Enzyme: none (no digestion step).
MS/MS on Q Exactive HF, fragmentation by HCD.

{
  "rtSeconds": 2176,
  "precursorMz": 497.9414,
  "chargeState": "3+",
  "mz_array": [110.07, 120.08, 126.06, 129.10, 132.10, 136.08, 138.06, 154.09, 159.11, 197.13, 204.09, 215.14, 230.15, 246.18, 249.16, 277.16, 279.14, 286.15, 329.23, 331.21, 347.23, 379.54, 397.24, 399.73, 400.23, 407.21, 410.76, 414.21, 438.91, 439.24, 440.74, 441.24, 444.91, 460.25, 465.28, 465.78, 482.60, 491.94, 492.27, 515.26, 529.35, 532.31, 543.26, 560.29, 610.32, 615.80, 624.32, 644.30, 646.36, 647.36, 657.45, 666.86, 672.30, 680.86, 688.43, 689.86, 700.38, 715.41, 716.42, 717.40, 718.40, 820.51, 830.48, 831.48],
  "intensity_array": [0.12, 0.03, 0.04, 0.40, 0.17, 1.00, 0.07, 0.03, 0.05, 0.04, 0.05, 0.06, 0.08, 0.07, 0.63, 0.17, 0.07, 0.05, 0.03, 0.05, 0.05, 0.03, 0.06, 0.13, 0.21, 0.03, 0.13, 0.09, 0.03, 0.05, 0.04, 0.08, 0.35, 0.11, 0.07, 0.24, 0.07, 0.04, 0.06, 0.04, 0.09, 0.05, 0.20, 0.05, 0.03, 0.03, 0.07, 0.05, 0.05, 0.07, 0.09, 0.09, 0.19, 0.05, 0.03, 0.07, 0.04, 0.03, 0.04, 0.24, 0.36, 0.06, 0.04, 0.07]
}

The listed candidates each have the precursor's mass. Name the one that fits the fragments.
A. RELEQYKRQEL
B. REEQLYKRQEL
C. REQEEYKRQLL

Option: C; peptide: REQEEYKRQLL. Number of matched b and y ions: 3 for A, 4 for B and 13 for C.

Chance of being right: 0.99
Fragment ions: 132.10: y1; 136.08: immonium Y; 286.15: b2; 329.23: y5^2; 410.76: y6^2; 414.21: b3; 491.94: prec-18^3; 492.27: prec-17^3; 515.26: a4; 529.35: y4; 543.26: b4; 560.29: b8^2; 615.80: b9-17^2; 624.32: b9^2; 644.30: a5; 657.45: y5; 672.30: b5; 680.86: b10^2; 820.51: y6
Likely interfering peptide: YLANGQTKV/2 at m/z 497.28, with 246.18: y2; 277.16: b2; 347.23: y3; 532.31: y5; 646.36: y6; 717.40: y7; 830.48: y8